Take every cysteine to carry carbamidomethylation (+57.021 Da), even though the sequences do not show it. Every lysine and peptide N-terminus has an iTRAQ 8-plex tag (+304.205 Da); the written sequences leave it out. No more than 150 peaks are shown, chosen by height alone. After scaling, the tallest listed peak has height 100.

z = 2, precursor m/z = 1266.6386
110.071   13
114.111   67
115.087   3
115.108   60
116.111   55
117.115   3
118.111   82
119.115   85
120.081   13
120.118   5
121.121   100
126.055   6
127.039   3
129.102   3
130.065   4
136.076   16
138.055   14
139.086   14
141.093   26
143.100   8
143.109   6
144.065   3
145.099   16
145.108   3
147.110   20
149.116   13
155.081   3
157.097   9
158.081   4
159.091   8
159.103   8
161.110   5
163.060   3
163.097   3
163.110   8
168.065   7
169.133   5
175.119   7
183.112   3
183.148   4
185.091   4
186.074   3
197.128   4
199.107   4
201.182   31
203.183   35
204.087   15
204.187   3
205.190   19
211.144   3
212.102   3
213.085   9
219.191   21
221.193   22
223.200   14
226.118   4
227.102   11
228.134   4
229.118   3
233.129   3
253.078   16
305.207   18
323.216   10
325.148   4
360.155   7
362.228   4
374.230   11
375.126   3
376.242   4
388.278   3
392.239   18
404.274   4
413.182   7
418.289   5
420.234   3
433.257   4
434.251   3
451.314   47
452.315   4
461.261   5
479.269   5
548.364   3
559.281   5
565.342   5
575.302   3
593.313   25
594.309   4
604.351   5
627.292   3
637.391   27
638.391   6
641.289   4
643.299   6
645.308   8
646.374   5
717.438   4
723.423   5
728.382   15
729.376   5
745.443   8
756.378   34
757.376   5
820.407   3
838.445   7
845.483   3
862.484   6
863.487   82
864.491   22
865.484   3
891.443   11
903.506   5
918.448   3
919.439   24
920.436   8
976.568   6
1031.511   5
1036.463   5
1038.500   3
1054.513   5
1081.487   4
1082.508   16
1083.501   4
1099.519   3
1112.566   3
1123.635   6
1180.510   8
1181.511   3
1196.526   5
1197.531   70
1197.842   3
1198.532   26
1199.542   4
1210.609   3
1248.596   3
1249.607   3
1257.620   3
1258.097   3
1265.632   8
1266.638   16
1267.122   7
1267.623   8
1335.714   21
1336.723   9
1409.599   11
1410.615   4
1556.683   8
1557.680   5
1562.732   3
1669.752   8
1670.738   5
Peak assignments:
| m/z | ion |
|---|---|
| 451.314 | y_1 +K |
| 637.391 | y_2 +W |
| 863.487 | y_4 +PE |
| 976.568 | y_5 +I |
| 1123.635 | y_6 +F |
| 1335.714 | y_8 +PD |
| 392.239 | b_1 +S |
| 479.269 | b_2 +S |
| 593.313 | b_3 +N |
| 756.378 | b_4 +Y |
| 919.439 | b_5 +Y |
| 1082.508 | b_6 +Y |
| 1197.531 | b_7 +D |
| 1409.599 | b_9 +PD |
| 1556.683 | b_10 +F |
| 1669.752 | b_11 +I |
| 845.483 | y_4-H2O |
| 461.261 | b_2-H2O |
| 575.302 | b_3-H2O |
| 1180.510 | b_7-NH3 |
| 728.382 | a_4 |
| 891.443 | a_5 |
| 1257.620 | parent-H2O++ |
| 1258.097 | parent-NH3++ |
| 183.148 | IP-CO internal |
| 185.091 | DP-CO internal |
| 199.107 | PE-CO internal |
| 211.144 | IP internal |
| 213.085 | DP internal |
| 227.102 | PE internal |
| 360.155 | PDF internal |
| 413.182 | PEW internal |
| 136.076 | Y immonium |
| 159.091 | W immonium |
| 305.207 | tag ion |
| 114.111 | reporter |
| 115.108 | reporter |
| 116.111 | reporter |
| 117.115 | reporter |
| 118.111 | reporter |
| 119.115 | reporter |
| 120.118 | reporter |
| 121.121 | reporter |
| 452.315 | y_1 13C |
| 638.391 | y_2 13C |
| 757.376 | b_4 13C |
| 864.491 | y_4 13C |
| 920.436 | b_5 13C |
| 1181.511 | b_7-NH3 13C |
| 1198.532 | b_7 13C |
| 1199.542 | b_7 13C2 |
| 1336.723 | y_8 13C |
| 1410.615 | b_9 13C |
| 1557.680 | b_10 13C |
Sequence: SSNYYYDPDFIPEWK, 99%
Modified residues: only the fixed ones | Chemical formula: C106[13C]14H166N24[15N]2O34 | Mass error: +6.2 ppm | Backbone bonds with an ion: 12 of 14 | Protein's organism: Penaeus vannamei | Measured neutral mass: 2531.263 Da | Order not shown by the fragments: P8-D9, P12-E13

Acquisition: This sample is of Penaeus vannamei origin. Experimental condition: material: hepatopancreas; treatment: white spot syndrome virus infection; time: 12 h post infection. Proteins were digested with trypsin. Instrument: Q Exactive HF.